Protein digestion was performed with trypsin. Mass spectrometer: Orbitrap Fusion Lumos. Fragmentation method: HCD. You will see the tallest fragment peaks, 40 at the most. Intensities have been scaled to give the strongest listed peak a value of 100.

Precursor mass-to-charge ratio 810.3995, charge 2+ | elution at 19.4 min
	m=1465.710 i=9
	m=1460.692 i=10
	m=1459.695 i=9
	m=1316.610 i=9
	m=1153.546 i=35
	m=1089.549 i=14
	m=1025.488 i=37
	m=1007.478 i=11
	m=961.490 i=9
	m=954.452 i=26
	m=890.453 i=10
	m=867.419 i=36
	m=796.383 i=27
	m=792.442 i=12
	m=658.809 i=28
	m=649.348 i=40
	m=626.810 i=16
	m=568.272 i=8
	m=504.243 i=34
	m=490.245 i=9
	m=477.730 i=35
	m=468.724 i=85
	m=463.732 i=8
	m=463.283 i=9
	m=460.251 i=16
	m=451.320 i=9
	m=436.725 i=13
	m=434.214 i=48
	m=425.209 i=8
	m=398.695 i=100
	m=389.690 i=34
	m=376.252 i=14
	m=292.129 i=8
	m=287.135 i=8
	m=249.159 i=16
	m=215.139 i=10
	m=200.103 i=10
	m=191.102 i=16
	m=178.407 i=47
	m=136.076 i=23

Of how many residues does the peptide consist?
The peptide is 13 residues long.

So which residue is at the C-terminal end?
That is alanine (A).

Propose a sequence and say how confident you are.
(+304.21)-ASGEM(+15.99)ASAQYITA
Conf.: very high

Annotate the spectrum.
y2 (191.10) | b1 (376.25) | b2 (463.28) | b4 (649.35) | b5 (796.38) | b6 (867.42) | b7 (954.45) | b8 (1025.49) | b9 (1153.55) | b10 (1316.61) | b7-CH4SO (890.45) | b8-CH4SO (961.49) | b8-H2O (1007.48) | b9-CH4SO (1089.55) | int(SAQ) (287.14) | Y immonium (136.08)

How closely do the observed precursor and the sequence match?
The deviation from the calculated m/z of 810.3989 is +0.7 ppm.

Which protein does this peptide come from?
Ubiquitin carboxyl-terminal hydrolase 14 (USP14, P54578), residues 142 to 154.

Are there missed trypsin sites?
No site was missed.

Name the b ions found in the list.
b1, b2, b4, b5, b6, b7, b8, b9 and b10.